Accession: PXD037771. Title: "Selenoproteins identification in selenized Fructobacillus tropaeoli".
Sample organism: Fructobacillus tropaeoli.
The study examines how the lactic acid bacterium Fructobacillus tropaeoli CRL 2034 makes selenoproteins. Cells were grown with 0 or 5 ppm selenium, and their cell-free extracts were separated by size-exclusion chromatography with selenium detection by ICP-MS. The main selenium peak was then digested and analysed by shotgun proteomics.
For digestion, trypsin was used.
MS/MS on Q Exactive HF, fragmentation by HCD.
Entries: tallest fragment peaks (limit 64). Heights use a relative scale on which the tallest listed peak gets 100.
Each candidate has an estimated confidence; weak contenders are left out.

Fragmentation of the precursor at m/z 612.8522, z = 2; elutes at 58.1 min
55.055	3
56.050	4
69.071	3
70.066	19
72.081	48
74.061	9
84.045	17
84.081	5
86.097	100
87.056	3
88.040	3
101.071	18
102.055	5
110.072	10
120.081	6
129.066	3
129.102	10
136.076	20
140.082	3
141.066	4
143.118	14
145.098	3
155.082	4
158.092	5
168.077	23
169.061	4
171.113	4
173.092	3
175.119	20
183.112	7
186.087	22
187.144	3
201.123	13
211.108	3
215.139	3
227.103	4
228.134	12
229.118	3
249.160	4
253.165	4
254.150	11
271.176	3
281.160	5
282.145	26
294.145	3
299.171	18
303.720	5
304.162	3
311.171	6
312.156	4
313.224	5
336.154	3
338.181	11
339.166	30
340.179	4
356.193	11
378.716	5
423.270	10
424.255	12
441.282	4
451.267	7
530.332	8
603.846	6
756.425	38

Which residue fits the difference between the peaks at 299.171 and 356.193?
Observed difference: 57.022. Matching residue: glycine (G). Residue mass: 57.021.

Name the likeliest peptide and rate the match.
{"QGIGIPELLER": "very high"}

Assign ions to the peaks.
70.066  imm. P
84.045  imm. E-H2O
86.097  imm. L/I
101.071  a1
102.055  imm. E
143.118  internal GI-CO
158.092  a2
168.077  b2-H2O
169.061  b2-NH3
171.113  internal GI
175.119  y1
186.087  b2
227.103  internal PE
228.134  internal GIG
271.176  a3
281.160  b3-H2O
282.145  b3-NH3
299.171  b3
304.162  y2
338.181  b4-H2O
339.166  b4-NH3
356.193  b4
378.716  y6²⁺
451.267  b5-H2O
530.332  y4
603.846  precursor-H2O²⁺
756.425  y6

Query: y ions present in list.
y1, y2, y4 and y6.

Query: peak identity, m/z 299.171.
The ion observed at m/z 299.171 is b3. It represents the first 3 residues (QGI), charge 1+.

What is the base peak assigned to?
Identity of m/z 86.097: imm. L/I - the immonium ion of leucine or isoleucine.